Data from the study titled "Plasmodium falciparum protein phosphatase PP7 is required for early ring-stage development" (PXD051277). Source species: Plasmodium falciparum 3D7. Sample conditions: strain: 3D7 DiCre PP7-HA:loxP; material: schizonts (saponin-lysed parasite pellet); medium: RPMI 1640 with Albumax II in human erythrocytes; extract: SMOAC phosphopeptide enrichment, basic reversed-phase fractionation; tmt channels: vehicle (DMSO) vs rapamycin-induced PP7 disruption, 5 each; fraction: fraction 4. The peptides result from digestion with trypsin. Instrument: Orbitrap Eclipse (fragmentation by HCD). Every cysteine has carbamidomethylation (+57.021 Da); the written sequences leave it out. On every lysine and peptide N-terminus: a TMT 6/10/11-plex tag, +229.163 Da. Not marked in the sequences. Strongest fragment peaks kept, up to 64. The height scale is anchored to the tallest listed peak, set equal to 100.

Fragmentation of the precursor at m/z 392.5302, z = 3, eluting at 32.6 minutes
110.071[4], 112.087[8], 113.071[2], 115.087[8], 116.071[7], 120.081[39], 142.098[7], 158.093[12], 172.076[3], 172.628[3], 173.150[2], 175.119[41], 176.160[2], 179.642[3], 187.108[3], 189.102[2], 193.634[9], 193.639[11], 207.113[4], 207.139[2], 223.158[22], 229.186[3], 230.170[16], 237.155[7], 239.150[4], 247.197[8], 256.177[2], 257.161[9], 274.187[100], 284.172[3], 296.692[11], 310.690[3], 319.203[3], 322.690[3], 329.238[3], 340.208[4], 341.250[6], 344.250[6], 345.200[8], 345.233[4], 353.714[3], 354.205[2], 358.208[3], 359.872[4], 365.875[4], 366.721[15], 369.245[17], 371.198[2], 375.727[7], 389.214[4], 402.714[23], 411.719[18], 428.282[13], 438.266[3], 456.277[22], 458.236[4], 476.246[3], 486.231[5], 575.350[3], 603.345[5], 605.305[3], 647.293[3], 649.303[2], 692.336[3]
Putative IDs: {"RSFS(ph)DVR": "secure"}
Molecular formula: C44[13C]4H80N14[15N]O17P
Calculated mass: 1174.5699 Da
Matched intensity: 57%
Bonds covered: 6 of 6
Source protein: Uncharacterized protein (PF3D7_1464500, Q8IKJ2)
Protein's organism: Plasmodium falciparum
Observed mass: 1174.569 Da
Annotation:
110.071[4] = ?, 112.087[8] = Imm-R-NH3, 113.071[2] = ?, 115.087[8] = ?, 116.071[7] = ?, 120.081[39] = Imm-F, 142.098[7] = ?, 158.093[12] = y1-NH3, 172.076[3] = ?, 172.628[3] = ?, 173.150[2] = ?, 175.119[41] = y1, 176.160[2] = ?, 179.642[3] = ?, 187.108[3] = ?, 189.102[2] = ?, 193.634[9] = ?, 193.639[11] = b1++, 207.113[4] = ?, 207.139[2] = ?, 223.158[22] = ?, 229.186[3] = ?, 230.170[16] = whole tag, 237.155[7] = b2++, 239.150[4] = ?, 247.197[8] = ?, 256.177[2] = y2-H2O, 257.161[9] = y2-NH3, 274.187[100] = y2, 284.172[3] = ?, 296.692[11] = ?, 310.690[3] = b3++, 319.203[3] = ?, 322.690[3] = ?, 329.238[3] = ?, 340.208[4] = ?, 341.250[6] = ?, 344.250[6] = ?, 345.200[8] = b4-H3PO4++, 345.233[4] = ?, 353.714[3] = ?, 354.205[2] = ?, 358.208[3] = ?, 359.872[4] = prec-H3PO4+++, 365.875[4] = ?, 366.721[15] = ?, 369.245[17] = ?, 371.198[2] = ?, 375.727[7] = ?, 389.214[4] = y3, 402.714[23] = b5-H3PO4++, 411.719[18] = ?, 428.282[13] = ?, 438.266[3] = ?, 456.277[22] = b2-NH3, 458.236[4] = y4-H3PO4, 476.246[3] = ?, 486.231[5] = ?, 575.350[3] = ?, 603.345[5] = b3-NH3, 605.305[3] = y5-H3PO4, 647.293[3] = ?, 649.303[2] = ?, 692.336[3] = y6-H3PO4